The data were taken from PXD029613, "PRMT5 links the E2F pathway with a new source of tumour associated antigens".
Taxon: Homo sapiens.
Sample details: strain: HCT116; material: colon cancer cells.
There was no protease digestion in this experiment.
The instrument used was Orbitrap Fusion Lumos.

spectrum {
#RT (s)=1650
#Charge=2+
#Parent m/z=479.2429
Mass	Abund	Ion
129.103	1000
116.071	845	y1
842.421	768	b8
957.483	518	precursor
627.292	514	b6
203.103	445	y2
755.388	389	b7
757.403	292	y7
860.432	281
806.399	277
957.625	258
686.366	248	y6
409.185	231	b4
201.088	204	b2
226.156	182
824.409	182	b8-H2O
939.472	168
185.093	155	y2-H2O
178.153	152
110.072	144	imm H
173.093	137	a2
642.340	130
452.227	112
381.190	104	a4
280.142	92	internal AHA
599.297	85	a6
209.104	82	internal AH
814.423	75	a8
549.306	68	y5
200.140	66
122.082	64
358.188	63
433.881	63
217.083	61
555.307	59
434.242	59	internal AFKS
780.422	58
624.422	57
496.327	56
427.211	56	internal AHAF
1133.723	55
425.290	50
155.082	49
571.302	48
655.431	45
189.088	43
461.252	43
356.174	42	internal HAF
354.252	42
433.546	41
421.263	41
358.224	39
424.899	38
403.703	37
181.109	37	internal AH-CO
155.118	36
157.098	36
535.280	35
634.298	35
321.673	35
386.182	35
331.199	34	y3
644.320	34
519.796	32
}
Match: AEAHAFKSP [very high]
Molecular formula: C43H64N12O13
Precursor error: -0.3 ppm
Explained intensity: 59%
Bonds covered: 6 of 8
Taxon: Homo sapiens
Neutral mass: 956.471 Da
Stretches of unproven order: A1-E2, A5-F6